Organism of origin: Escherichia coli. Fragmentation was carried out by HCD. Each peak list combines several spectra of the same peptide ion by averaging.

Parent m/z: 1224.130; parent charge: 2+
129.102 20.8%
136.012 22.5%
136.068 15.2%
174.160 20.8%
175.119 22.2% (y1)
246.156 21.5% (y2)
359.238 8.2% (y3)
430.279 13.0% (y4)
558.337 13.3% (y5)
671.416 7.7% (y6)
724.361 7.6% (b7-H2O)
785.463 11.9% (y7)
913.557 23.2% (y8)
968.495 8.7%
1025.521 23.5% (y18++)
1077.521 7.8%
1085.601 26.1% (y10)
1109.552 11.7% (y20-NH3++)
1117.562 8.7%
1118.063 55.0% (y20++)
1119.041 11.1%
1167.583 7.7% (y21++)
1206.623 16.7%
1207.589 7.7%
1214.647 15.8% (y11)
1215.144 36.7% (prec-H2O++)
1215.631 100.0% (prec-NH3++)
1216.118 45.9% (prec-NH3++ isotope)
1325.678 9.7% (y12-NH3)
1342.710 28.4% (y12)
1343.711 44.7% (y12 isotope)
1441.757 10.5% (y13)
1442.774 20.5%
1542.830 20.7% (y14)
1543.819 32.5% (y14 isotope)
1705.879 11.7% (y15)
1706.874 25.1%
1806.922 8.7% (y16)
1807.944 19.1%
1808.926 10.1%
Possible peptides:
#1 LVGQN(deam)QTYTVQEGDKNLQAIAR (almost certain)
Modifications: deamidation on N5 | Molecular formula: C104H171N31O37 | Calculated monoisotopic mass: 2446.2452 Da | Matched intensity: 74% | Backbone bonds with an ion: 18 of 21 | Source protein: Probable L,D-transpeptidase YnhG (ynhG, P76193) | Protein positions: 35-56 | Taxon: Escherichia coli | Stretches of unproven order: G3-Q4, N5-Q6, G13-D14